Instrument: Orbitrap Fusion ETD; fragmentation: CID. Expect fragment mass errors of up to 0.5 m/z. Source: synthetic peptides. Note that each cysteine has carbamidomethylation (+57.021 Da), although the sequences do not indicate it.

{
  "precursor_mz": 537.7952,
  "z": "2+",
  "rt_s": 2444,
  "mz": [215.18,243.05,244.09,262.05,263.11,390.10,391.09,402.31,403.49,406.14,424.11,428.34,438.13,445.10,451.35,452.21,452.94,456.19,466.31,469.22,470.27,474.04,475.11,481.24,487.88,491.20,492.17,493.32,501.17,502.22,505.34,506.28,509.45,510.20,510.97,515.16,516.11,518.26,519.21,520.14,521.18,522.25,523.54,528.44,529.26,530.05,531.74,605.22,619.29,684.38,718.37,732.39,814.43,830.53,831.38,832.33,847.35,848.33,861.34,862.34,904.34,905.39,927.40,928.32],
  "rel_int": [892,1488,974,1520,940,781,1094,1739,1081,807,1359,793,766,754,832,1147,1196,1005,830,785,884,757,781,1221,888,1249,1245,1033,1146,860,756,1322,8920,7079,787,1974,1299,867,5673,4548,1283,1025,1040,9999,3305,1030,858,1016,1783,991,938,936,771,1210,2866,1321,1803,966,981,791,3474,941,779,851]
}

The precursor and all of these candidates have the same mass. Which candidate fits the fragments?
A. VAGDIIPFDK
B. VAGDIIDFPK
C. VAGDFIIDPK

Choice B, VAGDIIDFPK. Count of matched b and y ions: 11 for A, 14 for B and 9 for C.

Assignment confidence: confident
Identified fragments:
| m/z | ion |
|---|---|
| 528.44 | p-18^2+ |
| 904.34 | y8 |
| 831.38 | b8 |
| 847.35 | y7 |
| 619.29 | y5 |
| 506.28 | y4 |
| 832.33 | b8 iso1 |
| 452.94 | y8^2+ |
| 391.09 | y3 |
| 456.19 | b5 |
| 684.38 | b7 |
| 848.33 | y7 iso1 |
| 905.39 | y8 iso1 |
| 732.39 | y6 |
| 928.32 | b9 |
| 428.34 | a5 |
| 814.43 | b8-17 |
| 438.13 | b5-18 |